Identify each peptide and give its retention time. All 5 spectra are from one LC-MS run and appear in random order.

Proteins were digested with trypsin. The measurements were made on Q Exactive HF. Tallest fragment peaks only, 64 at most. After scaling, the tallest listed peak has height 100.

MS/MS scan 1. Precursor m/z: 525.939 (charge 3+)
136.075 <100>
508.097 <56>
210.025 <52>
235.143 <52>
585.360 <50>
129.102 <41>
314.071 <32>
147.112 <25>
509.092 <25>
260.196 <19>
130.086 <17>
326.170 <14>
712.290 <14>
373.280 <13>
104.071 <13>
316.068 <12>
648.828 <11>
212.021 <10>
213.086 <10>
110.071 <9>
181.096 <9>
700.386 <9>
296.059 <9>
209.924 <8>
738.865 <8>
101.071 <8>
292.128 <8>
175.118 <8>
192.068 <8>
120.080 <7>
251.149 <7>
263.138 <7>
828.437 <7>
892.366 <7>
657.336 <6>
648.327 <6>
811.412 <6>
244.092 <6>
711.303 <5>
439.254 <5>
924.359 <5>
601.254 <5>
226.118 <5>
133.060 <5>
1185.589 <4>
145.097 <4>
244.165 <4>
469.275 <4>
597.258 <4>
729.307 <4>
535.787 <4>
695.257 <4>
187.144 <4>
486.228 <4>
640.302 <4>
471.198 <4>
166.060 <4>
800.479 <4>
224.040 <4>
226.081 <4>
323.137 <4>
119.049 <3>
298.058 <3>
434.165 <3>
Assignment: VYQDNKQDPDLLK (prob. 99%)
Explained peaks: 147.112 [y1], 260.196 [y2], 373.280 [y3], 187.144 [y3++], 585.360 [y5], 700.386 [y6], 828.437 [y7], 535.787 [y9++], 657.336 [y11++], 738.865 [y12++], 263.138 [b2], 129.102 [y1-H2O], 130.086 [y1-NH3], 811.412 [y7-NH3], 648.327 [y11-H2O++], 648.828 [y11-NH3++], 235.143 [a2], 213.086 [internal-DP], 244.092 [internal-QD], 292.128 [internal-YQ], 326.170 [internal-PDL], 439.254 [internal-PDLL], 486.228 [internal-QDNK], 101.071 [immonium Q], 136.075 [immonium Y]
tR = 24.9 min

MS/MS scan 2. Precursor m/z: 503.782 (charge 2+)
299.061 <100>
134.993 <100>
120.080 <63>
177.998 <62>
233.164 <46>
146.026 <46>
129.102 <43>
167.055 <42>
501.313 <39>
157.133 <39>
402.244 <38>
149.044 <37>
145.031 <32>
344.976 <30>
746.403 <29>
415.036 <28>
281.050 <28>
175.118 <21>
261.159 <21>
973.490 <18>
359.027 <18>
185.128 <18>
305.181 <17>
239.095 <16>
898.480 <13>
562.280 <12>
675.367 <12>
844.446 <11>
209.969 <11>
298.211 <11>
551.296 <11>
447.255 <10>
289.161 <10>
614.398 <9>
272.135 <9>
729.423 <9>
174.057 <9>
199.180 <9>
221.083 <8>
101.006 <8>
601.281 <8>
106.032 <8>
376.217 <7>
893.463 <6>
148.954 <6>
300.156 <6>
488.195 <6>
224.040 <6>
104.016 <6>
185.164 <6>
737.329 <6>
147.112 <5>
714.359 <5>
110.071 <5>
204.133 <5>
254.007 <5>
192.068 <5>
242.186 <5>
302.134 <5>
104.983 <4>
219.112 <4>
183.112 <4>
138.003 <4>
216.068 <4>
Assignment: LFALDAATGK (prob. 99%)
Explained peaks: 147.112 [y1], 204.133 [y2], 305.181 [y3], 376.217 [y4], 447.255 [y5], 562.280 [y6], 675.367 [y7], 746.403 [y8], 893.463 [y9], 261.159 [b2], 129.102 [y1-H2O], 233.164 [a2], 120.080 [immonium F]
Further peaks fit a co-eluting peptide: ALLLKEDDIVINR (3+, m/z 504.63): 175.118 [y1], 185.128 [b2], 289.161 [y2], 298.211 [b3], 402.244 [y3], 501.313 [y4], 614.398 [y5], 729.423 [y6], 844.446 [y7], 898.480 [b8], 973.490 [y8]
tR = 38.7 min

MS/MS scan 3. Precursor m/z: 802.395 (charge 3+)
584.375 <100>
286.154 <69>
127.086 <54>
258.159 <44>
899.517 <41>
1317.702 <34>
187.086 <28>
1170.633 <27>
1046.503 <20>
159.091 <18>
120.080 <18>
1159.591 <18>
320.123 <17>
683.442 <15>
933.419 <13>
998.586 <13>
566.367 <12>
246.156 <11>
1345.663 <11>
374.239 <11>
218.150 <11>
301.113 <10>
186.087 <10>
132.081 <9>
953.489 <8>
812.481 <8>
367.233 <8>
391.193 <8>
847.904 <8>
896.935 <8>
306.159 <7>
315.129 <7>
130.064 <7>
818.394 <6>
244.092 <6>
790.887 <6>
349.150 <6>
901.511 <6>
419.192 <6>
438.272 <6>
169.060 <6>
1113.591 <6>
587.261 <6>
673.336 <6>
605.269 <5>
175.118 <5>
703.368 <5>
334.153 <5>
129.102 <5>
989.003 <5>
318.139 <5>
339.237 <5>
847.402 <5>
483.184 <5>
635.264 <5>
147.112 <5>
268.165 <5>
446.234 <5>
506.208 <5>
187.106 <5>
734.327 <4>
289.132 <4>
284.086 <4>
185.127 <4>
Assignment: ANDQALVNSFWLLDDEKAEAR (prob. 99%)
Explained peaks: 175.118 [y1], 246.156 [y2], 446.234 [y4], 703.368 [y6], 818.394 [y7], 933.419 [y8], 1046.503 [y9], 1159.591 [y10], 1345.663 [y11], 673.336 [y11++], 847.402 [y14++], 896.935 [y15++], 953.489 [y16++], 989.003 [y17++], 186.087 [b2], 301.113 [b3], 169.060 [b2-NH3], 284.086 [b3-NH3], 483.184 [b5-NH3], 315.129 [internal-DQA], 349.150 [internal-NSF], 120.080 [immonium F], 159.091 [immonium W], 847.904 [y14++ iso1]
Further peaks fit a co-eluting peptide: VWFGDVSEVPLGVAK (2+, m/z 801.93): 147.112 [y1], 218.150 [y2], 286.154 [b2], 374.239 [y4], 584.375 [y6], 605.269 [b5], 683.442 [y7], 812.481 [y8], 899.517 [y9], 998.586 [y10], 1170.633 [y12], 1317.702 [y13]
tR = 51.9 min

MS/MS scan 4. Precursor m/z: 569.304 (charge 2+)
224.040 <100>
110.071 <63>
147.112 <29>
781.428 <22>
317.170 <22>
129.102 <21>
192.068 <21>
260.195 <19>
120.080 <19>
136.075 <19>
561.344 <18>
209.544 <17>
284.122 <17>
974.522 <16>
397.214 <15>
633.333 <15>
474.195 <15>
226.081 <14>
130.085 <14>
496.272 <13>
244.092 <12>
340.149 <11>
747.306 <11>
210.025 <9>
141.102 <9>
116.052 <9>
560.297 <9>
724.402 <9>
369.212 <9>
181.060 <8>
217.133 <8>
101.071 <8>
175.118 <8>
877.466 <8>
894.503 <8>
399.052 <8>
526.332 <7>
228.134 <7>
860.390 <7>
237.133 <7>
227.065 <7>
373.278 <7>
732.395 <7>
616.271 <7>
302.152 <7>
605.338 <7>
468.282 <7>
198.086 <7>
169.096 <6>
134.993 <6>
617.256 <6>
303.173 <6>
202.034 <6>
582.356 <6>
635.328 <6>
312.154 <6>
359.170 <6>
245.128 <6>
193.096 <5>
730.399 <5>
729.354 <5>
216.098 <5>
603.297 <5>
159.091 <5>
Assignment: QDLGYGMLLK (prob. 99%)
Explained peaks: 147.112 [y1], 260.195 [y2], 373.278 [y3], 561.344 [y5], 724.402 [y6], 781.428 [y7], 894.503 [y8], 244.092 [b2], 129.102 [y1-H2O], 130.085 [y1-NH3], 226.081 [b2-H2O], 227.065 [b2-NH3], 340.149 [b3-NH3], 616.271 [b6-H2O], 617.256 [b6-NH3], 747.306 [b7-H2O], 860.390 [b8-H2O], 101.071 [a1], 216.098 [a2], 560.297 [parent-H2O++], 302.152 [internal-GML], 136.075 [immonium Y]
tR = 44.0 min

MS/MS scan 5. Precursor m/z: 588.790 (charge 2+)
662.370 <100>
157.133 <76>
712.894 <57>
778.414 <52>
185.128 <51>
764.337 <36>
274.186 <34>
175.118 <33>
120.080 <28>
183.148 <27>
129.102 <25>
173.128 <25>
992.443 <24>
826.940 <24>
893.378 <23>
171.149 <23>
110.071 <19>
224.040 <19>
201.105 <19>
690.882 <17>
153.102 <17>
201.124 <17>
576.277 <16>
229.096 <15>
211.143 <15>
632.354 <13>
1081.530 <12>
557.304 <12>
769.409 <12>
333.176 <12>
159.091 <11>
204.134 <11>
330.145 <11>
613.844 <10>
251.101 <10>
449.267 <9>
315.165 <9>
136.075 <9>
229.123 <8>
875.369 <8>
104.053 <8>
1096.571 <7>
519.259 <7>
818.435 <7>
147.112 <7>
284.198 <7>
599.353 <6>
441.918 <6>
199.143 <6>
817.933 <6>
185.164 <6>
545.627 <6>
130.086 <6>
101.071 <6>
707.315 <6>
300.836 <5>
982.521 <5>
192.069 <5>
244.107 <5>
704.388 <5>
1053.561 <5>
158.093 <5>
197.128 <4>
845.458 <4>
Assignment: AIVEGMGWEGK (prob. 99%)
Explained peaks: 147.112 [y1], 204.134 [y2], 333.176 [y3], 519.259 [y4], 576.277 [y5], 707.315 [y6], 764.337 [y7], 893.378 [y8], 992.443 [y9], 185.128 [b2], 284.198 [b3], 129.102 [y1-H2O], 130.086 [y1-NH3], 315.165 [y3-H2O], 875.369 [y8-H2O], 157.133 [a2], 104.053 [immonium M], 159.091 [immonium W]
tR = 36.8 min